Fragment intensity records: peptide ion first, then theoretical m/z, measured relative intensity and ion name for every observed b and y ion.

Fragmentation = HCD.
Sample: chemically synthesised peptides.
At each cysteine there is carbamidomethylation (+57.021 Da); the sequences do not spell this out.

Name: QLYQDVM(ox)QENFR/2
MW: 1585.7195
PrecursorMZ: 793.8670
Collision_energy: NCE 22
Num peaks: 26
175.119 19 y1
242.150 62 b2
322.187 21 y2
405.213 52 b3
420.687 1 y6++
436.230 36 y3
527.735 1 y8++
533.272 14 b4
565.273 31 y4
591.764 36 y9++
648.299 11 b5
673.296 94 y10++
693.331 47 y5
729.838 10 y11++
747.367 10 b6
840.367 100 y6
894.403 8 b7
939.435 43 y7
1022.461 4 b8
1054.462 93 y8
1151.504 5 b9
1182.521 63 y9
1265.547 3 b10
1345.584 73 y10
1412.615 3 b11
1458.668 2 y11

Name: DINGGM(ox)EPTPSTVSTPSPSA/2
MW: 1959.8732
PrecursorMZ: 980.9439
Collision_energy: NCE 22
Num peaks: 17
274.140 85 y3
343.161 3 b3
361.172 6 y4
458.225 100 y5
559.272 15 y6
604.240 6 b6
646.304 25 y7
733.282 20 b7
745.373 3 y8
846.420 4 y9
931.383 24 b9
1030.505 31 y11
1115.467 3 b11
1228.606 12 y13
1315.583 9 b13
1402.615 4 b14
1503.663 8 b15

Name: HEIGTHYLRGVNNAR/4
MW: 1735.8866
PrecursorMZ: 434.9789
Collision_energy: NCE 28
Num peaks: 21
175.119 13 y1
267.109 14 b2
338.164 14 b6++
380.193 6 b3
388.868 2 b10+++
400.551 31 y10+++
434.234 7 y11+++
437.214 6 b4
450.262 27 y8++
453.241 6 y12+++
474.242 7 y4
490.936 12 y13+++
497.920 2 b13+++
531.794 100 y9++
533.950 7 y14+++
538.262 17 b5
554.288 5 b9++
600.323 18 y10++
650.847 3 y11++
675.321 3 b6
679.358 15 y12++

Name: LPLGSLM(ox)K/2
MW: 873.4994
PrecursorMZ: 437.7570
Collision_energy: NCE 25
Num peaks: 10
147.113 6 y1
211.144 17 b2
294.148 2 y2
324.228 3 b3
332.689 2 y6++
381.215 100 y7++
494.264 3 y4
551.286 17 y5
664.370 23 y6
761.423 16 y7

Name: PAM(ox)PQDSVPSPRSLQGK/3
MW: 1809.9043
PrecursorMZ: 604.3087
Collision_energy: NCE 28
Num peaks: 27
147.113 2 y1
169.097 17 b2
204.134 5 y2
316.133 41 b3
332.193 1 y3
393.235 1 y7++
413.185 1 b4
485.277 21 y9++
534.812 1 y10++
541.244 2 b5
578.328 9 y11++
635.841 5 y12++
656.271 6 b6
699.870 4 y13++
743.303 5 b7
748.397 100 y14++
785.463 3 y7
804.396 2 b15++
821.914 13 y15++
832.907 1 b16++
842.371 3 b8
857.433 8 y16++
872.495 2 y8
969.548 33 y9
1068.616 1 y10
1155.648 2 y11
1270.675 2 y12